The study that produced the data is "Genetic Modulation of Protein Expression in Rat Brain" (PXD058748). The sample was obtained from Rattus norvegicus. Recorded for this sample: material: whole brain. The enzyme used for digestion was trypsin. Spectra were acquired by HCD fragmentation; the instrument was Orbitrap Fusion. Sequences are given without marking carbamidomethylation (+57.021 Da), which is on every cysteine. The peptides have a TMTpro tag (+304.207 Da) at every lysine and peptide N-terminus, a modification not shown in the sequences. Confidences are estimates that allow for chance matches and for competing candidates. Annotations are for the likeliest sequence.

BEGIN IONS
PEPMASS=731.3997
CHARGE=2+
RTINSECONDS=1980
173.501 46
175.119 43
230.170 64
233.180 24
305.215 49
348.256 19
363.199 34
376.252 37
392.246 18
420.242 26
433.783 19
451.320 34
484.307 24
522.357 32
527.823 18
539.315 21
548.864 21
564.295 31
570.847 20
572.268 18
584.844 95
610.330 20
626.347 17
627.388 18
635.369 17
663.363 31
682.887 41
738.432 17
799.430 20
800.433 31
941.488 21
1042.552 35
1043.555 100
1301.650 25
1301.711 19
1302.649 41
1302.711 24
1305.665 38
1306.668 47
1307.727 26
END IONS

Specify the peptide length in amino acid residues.
The peptide is 11 residues long.

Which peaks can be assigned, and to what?
y(1) 175.119, whole tag 305.215, y(3) 363.199, a(1) 392.246, b(1) 420.242, b(3) 564.295, y(5)-NH3 572.268, a(4) 635.369, b(4) 663.363, y(7) 799.430, y(10) 1042.552

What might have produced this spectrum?
DGSVPLPESTR (prob. 95%)

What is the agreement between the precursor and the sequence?
+3.6 ppm, based on a calculated m/z of 731.3971.

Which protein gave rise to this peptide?
PDIP1 (Kctd13, A6I9J0), residues 102 to 112.

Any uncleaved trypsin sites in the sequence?
No.

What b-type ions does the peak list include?
b1, b3 and b4.